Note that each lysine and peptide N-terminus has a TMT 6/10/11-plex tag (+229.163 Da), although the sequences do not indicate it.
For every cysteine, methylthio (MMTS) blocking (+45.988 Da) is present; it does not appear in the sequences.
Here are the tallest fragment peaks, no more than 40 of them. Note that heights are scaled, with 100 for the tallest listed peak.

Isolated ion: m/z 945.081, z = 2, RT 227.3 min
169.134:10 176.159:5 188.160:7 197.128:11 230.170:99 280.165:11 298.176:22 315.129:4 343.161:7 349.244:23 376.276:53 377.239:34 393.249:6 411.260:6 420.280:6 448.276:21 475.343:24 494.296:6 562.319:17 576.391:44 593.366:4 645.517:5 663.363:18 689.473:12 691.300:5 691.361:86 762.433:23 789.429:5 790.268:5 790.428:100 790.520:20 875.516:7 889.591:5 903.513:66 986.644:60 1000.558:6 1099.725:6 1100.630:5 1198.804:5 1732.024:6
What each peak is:
b5	790.428
tag ion	230.170
b4	691.361
b6	903.513
y7	986.644
y1	376.276
y3	576.391
b1	377.239
y2	475.343
a5	762.433
a1	349.244
int(PVT)	298.176
b2	448.276
y5	790.520
a4	663.363
b3	562.319
y4	689.473
int(PVT-H2O)	280.165
int(PV)	197.128
int(PV-CO)	169.134
a6	875.516
int(NEV)	343.161
y8	1099.725
b7	1000.558
a2	420.280
int(IPVT)	411.260
y6	889.591
y9	1198.804
int(ANE)	315.129
Sequence: FANEVIPVTITVK, confident
Modified residues: only the fixed ones
Protein match: Acetyl-CoA acetyltransferase, mitochondrial (ACAT1, G1SIJ2)
Residues the ladder does not order: none

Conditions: Derived from Oryctolagus cuniculus. Sample conditions: strain: New Zealand White; material: left ventricular myocardium; tmt channels: daunorubicin-treated and saline control, 3 animals each. Proteins were digested with trypsin. Instrument: Q Exactive (fragmentation by HCD).